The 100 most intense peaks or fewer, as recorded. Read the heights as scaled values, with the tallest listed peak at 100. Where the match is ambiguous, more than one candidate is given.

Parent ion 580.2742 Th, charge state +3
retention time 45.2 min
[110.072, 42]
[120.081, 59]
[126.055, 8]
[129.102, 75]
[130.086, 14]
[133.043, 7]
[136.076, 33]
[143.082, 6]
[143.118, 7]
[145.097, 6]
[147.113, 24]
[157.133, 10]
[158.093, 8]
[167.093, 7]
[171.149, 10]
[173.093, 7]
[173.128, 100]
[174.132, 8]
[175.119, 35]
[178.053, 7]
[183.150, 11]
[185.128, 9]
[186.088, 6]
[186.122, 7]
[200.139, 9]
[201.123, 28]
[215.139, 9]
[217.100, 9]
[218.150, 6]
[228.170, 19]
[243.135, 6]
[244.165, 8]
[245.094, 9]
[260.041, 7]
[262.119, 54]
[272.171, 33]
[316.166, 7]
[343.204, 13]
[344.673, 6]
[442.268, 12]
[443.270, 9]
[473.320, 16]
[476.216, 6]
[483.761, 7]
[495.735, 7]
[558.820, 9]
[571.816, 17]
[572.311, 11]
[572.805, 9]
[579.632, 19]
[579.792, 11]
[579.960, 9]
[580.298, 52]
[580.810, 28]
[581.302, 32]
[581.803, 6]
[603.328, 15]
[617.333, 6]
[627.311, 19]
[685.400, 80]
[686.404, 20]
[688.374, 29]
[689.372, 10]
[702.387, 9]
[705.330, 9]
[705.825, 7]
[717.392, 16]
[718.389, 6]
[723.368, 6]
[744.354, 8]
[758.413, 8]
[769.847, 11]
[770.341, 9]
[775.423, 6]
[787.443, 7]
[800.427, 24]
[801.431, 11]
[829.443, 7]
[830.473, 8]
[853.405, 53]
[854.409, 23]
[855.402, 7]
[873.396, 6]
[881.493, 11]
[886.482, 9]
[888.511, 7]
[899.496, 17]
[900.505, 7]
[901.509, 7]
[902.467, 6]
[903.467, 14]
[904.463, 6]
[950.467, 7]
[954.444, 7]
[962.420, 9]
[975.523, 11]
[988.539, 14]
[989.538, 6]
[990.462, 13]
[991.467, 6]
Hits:
  SLEYNAAHPEPEEPR	0.99
Mods: none
Molecular formula: C75H111N21O27
Monoisotopic mass: 1737.7958 Da
Mass error: +2.8 ppm
Share of listed intensity explained: 27%
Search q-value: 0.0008
Source protein: Uncharacterized protein (GEV33_007892, A0A8J6LCP1)
Protein positions: 119-133
Observed mass: 1737.801 Da
Ions assigned:
m/z 173.128: a2
m/z 853.405: y7
m/z 110.072: H immonium
m/z 175.119: y1
m/z 136.076: Y immonium
m/z 272.171: y2
m/z 201.123: b2
m/z 854.409: y7 iso1
m/z 627.311: y5
m/z 990.462: y8
m/z 769.847: y13^2
m/z 705.330: y12^2
m/z 158.093: y1-NH3
m/z 174.132: a2 iso1
m/z 495.735: y8^2
m/z 991.467: y8 iso1

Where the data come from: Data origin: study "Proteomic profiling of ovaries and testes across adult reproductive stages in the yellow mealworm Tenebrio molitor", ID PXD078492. Species: Tenebrio molitor. For digestion, trypsin was used. Instrument used: Q Exactive HF. Fragmentation used: HCD.